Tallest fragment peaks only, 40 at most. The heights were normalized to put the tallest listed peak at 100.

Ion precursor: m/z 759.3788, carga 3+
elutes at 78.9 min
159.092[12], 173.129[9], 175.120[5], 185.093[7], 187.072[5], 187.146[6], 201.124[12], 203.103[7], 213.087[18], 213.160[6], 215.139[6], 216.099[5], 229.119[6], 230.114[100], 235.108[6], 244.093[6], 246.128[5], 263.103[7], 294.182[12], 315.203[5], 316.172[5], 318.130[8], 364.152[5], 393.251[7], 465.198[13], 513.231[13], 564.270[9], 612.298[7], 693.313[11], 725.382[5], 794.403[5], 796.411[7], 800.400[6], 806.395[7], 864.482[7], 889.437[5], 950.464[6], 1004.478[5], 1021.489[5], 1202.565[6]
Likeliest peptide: TTDFVELTNPATNEVIAMVPN
Confidence: 90%
Alternative assignments: n/a
Calculated monoisotopic mass: 2275.1042 Da
Error: +4.5 ppm
Explained intensity: 72%
Backbone bonds with an ion: 8 of 20
Peptide ends: one end was not made by the enzyme
Matched peaks:
230.114	y2
213.087	y2-NH3
465.198	b4
513.231	internal-PATNE
201.124	internal-VE-CO
693.313	b6
564.270	b5
318.130	b3
203.103	b2
612.298	internal-PATNEV
263.103	internal-DF
185.093	b2-H2O
806.395	b7
215.139	internal-LT
229.119	internal-VE
244.093	internal-NE
187.146	internal-LT-CO
235.108	internal-DF-CO
213.160	internal-VI
1021.489	b9
889.437	b8-H2O
216.099	internal-TN
316.172	internal-IAM
364.152	internal-TDF

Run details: Protein cleavage by trypsin. How were the ions fragmented? By HCD.